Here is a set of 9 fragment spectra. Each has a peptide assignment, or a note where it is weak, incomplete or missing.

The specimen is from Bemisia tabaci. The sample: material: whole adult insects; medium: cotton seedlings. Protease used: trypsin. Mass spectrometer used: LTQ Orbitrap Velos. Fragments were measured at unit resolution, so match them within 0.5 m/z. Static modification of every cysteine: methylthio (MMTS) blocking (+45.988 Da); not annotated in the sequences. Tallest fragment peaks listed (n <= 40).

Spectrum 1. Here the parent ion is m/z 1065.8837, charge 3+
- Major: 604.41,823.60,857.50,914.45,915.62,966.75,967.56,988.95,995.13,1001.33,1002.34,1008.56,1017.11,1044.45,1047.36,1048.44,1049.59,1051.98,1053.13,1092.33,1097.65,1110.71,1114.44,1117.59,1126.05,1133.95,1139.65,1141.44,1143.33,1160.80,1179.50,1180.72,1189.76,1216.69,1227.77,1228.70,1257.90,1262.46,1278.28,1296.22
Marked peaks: none made
Hits: none found

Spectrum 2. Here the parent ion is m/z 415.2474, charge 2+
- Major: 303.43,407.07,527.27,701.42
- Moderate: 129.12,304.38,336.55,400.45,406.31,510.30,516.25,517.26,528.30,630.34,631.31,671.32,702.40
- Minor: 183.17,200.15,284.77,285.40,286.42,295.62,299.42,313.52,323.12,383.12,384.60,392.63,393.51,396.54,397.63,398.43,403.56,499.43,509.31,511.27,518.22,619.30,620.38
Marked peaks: y2 +QR = 303.43, y4 +VD = 517.26, y5 +I = 630.34, y6 +A = 701.42, b2 +KA = 200.15, b5 +IVD = 527.27, b2-17 = 183.17, b5-18 = 509.31, b5-17 = 510.30, prec-18(2+) = 406.31, prec-17(2+) = 407.07, b5-17 iso1 = 511.27, y4 iso1 = 518.22, b5 iso1 = 528.30, y5 iso1 = 631.31, y6 iso1 = 702.40
Hits:
#1 KAIVDQR - 0.75

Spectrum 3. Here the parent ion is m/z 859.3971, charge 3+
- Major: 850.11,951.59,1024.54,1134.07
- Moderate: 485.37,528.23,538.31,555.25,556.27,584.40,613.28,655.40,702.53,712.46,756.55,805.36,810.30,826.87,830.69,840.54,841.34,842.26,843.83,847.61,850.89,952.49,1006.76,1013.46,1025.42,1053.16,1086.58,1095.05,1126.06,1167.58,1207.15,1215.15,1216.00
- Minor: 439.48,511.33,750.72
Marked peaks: none made
Hits: unidentified

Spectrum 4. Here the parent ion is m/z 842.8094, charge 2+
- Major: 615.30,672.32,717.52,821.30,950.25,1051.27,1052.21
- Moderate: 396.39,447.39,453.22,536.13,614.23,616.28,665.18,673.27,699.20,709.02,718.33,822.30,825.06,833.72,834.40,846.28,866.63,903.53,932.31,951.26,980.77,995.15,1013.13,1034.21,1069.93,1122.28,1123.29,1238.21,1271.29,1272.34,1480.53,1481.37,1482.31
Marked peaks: none made
Hits: unknown

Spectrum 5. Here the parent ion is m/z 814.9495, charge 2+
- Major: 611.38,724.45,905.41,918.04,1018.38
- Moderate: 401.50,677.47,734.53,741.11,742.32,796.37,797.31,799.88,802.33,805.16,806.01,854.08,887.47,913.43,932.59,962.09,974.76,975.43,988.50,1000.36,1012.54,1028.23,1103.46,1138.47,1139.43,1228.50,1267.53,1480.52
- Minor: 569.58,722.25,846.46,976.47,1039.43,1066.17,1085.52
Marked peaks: none made
Hits: unidentified

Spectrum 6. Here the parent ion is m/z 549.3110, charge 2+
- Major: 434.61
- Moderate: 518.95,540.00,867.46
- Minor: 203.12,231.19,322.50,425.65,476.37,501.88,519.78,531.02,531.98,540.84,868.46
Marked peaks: none made
Hits: unassigned

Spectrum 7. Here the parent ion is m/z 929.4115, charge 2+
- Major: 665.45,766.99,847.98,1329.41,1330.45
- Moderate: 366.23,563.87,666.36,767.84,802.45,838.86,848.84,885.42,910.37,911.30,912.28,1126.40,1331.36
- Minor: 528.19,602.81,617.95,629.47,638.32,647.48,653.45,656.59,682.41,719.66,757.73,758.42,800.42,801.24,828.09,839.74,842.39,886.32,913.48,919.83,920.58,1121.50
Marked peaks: none made
Hits: unknown

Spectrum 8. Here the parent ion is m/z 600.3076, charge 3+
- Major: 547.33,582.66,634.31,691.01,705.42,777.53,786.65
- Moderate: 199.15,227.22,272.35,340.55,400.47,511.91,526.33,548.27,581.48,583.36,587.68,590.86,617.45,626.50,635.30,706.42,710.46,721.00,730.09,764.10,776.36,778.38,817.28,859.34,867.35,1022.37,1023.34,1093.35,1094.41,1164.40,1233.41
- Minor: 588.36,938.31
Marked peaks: y2 +PR = 272.35, y3 +Q = 400.47, y4 +F = 547.33, y5 +S = 634.31, y6 +A = 705.42, y7 +A = 776.36, y13(2+) = 730.09, y14(2+) +L = 786.65, b2 +LI = 227.22, b5 +LAD = 526.33, b7 +AL = 710.46, b8 +C = 859.34, b9 +Y = 1022.37, b9(2+) = 511.91, b10 +A = 1093.35, b11 +A = 1164.40, b11(2+) = 582.66, b12(2+) +S = 626.50, b14(2+) +FQ = 764.10, y13-18(2+) = 721.00, y14-18(2+) = 777.53, b13-18(2+) = 691.01, a2 = 199.15, y4 iso1 = 548.27, y5 iso1 = 635.30, y6 iso1 = 706.42, b9 iso1 = 1023.34, b10 iso1 = 1094.41
Hits:
#1 LILADALCYAASFQPR at M+1 - 0.90

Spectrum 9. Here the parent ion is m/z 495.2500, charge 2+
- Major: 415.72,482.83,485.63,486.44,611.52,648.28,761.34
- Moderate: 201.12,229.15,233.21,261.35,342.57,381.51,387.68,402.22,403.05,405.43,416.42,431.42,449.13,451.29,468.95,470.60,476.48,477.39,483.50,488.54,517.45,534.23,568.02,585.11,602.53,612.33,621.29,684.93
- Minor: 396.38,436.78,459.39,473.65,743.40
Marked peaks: y4 = 534.23, y5 +N = 648.28, y6 +L = 761.34, y6(2+) = 381.51, b2 +DI = 229.15, y6-18 = 743.40, a2 = 201.12, prec-18(2+) = 486.44
Hits:
#1 DILNETER - 0.65